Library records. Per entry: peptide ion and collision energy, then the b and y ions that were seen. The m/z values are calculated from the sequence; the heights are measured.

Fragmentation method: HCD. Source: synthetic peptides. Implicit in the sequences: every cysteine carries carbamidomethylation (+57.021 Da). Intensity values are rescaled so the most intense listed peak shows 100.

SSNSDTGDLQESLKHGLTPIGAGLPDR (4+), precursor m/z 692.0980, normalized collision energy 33
175.071[40] b2
175.119[32] y1
194.103[7] y3++
250.645[1] y4++
289.114[7] b3
290.146[2] y2
314.674[1] y6++
343.185[1] y7++
376.146[8] b4
387.199[62] y3
399.727[1] y8++
448.253[41] y9++
491.173[4] b5
498.777[7] y10++
500.283[8] y4
557.304[43] y5
592.221[2] b6
628.341[15] y6
652.359[6] y13++
685.363[100] y7
716.407[2] y14++
725.390[2] y21+++
759.073[3] y22+++
764.269[3] b8
772.949[1] y15++
797.415[3] y23+++
798.447[16] y8
816.465[4] y16++
826.426[4] y24+++
864.440[1] y25+++
877.353[1] b9
880.986[6] y17++
885.419[1] b17++
893.451[1] y26+++
895.500[32] y9
945.016[3] y18++
996.547[6] y10
1001.558[3] y19++
1059.071[1] y20++
1087.582[3] y21++
1109.631[2] y11
1138.106[2] y22++
1166.653[4] y12
1195.619[2] y23++
1303.712[3] y13

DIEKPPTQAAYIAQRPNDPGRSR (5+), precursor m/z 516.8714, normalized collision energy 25
229.118[17] b2
286.667[100] y5++
455.237[3] b8++
456.248[5] y12+++
490.756[5] b9++
510.603[16] y13+++
534.282[13] y14+++
557.961[22] y15+++
600.647[9] y16+++
634.329[5] y17+++
666.680[6] y18+++
683.869[5] y12++
699.031[37] y19+++

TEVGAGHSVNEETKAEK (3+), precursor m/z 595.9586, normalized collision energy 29
147.113[3] y1
231.098[60] b2
276.155[2] y2
330.166[5] b3
347.193[4] y3
387.187[1] b4
417.714[1] y7++
458.225[1] b5
474.735[2] y8++
475.287[1] y4
567.786[2] y10++
576.335[3] y5
636.315[5] y11++
652.305[1] b7
656.294[2] b13++
664.826[9] y12++
700.344[7] y13++
720.342[8] b14++
728.855[63] y14++
739.337[1] b8
755.860[1] b15++
778.389[100] y15++
820.382[2] b16++
834.420[4] y7
838.405[1] b9
842.910[6] y16++
948.463[5] y8
952.448[1] b10
1047.532[2] y9
1081.491[1] b11
1134.564[6] y10
1311.581[1] b13

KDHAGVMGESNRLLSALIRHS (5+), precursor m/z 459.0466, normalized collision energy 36
106.050[24] y1
191.098[9] b3++
200.109[1] y3++
226.616[10] b4++
243.109[16] y2
244.129[5] b2
255.127[25] b5++
256.651[13] y4++
304.661[21] b6++
313.193[24] y5++
348.711[14] y6++
370.181[8] b7++
376.170[1] b11+++
381.188[36] b3
392.227[22] y7++
398.692[3] b8++
399.210[35] y3
427.258[3] y11+++
428.203[9] b12+++
448.769[4] y8++
452.225[13] b4
456.269[9] y12+++
463.213[3] b9++
465.898[4] b13+++
499.283[7] y13+++
503.593[1] b14+++
505.311[4] y9++
509.247[26] b5
512.294[87] y4
518.290[42] y14+++
532.603[1] b15+++
561.970[15] y15+++
583.362[2] y10++
608.315[27] b6
625.378[37] y5
640.383[11] y11++
683.899[57] y12++
696.415[22] y6
698.344[5] b13++
748.421[20] y13++
754.886[3] b14++
776.931[100] y14++
783.447[40] y7
798.402[5] b15++
833.920[4] b16++
842.452[20] y15++
896.531[4] y8
920.497[1] y17++
1009.615[2] y9

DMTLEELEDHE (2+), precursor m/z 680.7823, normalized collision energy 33
148.060[11] y1
247.075[88] b2
285.119[99] y2
348.122[77] b3
400.146[67] y3
461.206[4] b4
529.189[43] y4
590.249[3] b5
607.256[2] b10++
642.273[53] y5
719.292[1] b6
771.316[61] y6
900.358[100] y7
1013.442[51] y8
1114.490[42] y9

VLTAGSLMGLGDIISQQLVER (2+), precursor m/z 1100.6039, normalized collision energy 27
175.119[22] y1
304.162[19] y2
403.230[14] y3
516.314[14] y4
642.382[10] b7
772.431[8] y6
773.423[10] b8
830.444[11] b9
859.463[55] y7
943.528[13] b10
972.547[31] y8
1115.577[11] b12
1200.658[22] y10
1257.680[100] y11
1370.764[19] y12
1427.785[85] y13
1428.777[31] b15
1558.826[42] y14
1671.910[16] y15

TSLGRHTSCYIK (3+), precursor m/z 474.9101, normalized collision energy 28
147.113[15] y1
189.087[17] b2
260.197[3] y2
326.680[4] b6++
377.204[3] b7++
386.189[2] y6++
423.260[2] y3
500.735[10] b9++
515.294[1] b5
561.280[42] y9++
582.267[12] b10++
583.291[9] y4
617.822[100] y10++
638.809[4] b11++
661.338[73] y11++
670.323[7] y5
771.371[5] y6
908.429[2] y7
1000.463[1] b9
1163.526[2] b10